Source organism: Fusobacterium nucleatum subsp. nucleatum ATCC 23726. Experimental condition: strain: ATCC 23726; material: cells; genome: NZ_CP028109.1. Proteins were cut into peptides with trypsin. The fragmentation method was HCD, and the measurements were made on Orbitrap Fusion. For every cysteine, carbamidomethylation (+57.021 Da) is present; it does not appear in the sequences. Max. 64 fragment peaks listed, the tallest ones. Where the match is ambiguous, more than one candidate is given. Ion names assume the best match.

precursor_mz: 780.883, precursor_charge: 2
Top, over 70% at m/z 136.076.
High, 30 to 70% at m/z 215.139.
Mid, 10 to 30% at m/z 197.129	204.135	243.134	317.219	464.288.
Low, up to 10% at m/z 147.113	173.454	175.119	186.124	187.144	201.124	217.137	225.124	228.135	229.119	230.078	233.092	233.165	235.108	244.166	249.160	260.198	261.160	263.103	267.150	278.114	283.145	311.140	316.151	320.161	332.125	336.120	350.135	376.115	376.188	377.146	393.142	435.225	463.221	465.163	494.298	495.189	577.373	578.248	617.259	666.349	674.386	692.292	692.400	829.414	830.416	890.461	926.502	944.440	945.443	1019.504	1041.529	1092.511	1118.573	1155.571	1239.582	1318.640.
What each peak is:
y1: 147.113
y2: 204.135
y3: 317.219
y4: 464.288
y5: 577.373
y6: 692.400
y8: 926.502
y9: 1041.529
y10: 1155.571
y11: 1318.640
b2: 243.134
y2-H2O: 186.124
y6-H2O: 674.386
b2-H2O: 225.124
b5-H2O: 617.259
a2: 215.139
internal DL-CO: 201.124
internal DL: 229.119
internal ND: 230.078
internal LF-CO: 233.165
internal FS: 235.108
internal LF: 261.160
internal DF: 263.103
internal YN: 278.114
internal SDL: 316.151
internal DFS-H2O: 332.125
internal DFS: 350.135
internal DLF: 376.188
internal NDF: 377.146
internal YND: 393.142
internal FSDL: 463.221
internal DFSD: 465.163
Imm-Y: 136.076
Best candidate: ELYNDFSDLFIGK - very strong, 99%
PTMs: none
Calculated mass: 1559.7508 Da
Intensity explained: 71%
Bond coverage: 10 of 12
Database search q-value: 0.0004
Source protein: DNA polymerase III, delta subunit (HMPREF0397_1593, D5REF8)
Residues: 266-278
Species: Fusobacterium nucleatum
Residues the ladder does not order: E1-L2, F6-S7